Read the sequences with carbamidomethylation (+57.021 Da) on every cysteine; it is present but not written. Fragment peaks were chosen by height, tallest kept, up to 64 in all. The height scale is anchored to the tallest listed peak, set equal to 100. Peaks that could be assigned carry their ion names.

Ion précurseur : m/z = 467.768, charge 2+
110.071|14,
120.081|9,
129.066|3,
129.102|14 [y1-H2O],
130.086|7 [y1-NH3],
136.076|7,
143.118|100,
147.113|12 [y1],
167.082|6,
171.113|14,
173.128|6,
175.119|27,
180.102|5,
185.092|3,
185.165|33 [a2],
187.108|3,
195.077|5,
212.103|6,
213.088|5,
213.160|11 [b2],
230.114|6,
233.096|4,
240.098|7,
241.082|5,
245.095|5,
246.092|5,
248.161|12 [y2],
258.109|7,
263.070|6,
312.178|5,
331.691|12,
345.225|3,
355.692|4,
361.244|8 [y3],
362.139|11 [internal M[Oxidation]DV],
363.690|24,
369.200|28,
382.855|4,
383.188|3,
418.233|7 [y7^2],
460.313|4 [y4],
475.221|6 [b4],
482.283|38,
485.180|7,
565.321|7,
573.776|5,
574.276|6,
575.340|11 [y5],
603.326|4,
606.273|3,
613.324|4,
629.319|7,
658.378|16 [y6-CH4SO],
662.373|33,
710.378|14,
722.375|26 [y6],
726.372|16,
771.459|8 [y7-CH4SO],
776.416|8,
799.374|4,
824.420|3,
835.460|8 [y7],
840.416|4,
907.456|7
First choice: VLM[Oxidation]DVITK, near certain, 99%
Molecular formula: C41H75N9O13S
Calculated monoisotopic mass: 933.5205 Da
Backbone bonds with an ion: 7 of 7
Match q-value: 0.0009
From protein: Nickel-dependent hydrogenase large subunit (GQ588_03000, A0A857DEJ3)
Protein's organism: Dehalobacter restrictus
Measured neutral mass: 933.521 Da
Likely also present: GLQEMNPM[Oxidation]LGHR, charge 3, m/z 466.89; its peaks: b2 171.113, y1 175.119, y2 312.178, y3 369.200, y4 482.283, y5 629.319, y6 726.372, y7 840.416

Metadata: Species: Dehalobacter restrictus. The digesting enzyme was trypsin. The instrument was Orbitrap Exploris 480, and the fragmentation method was HCD.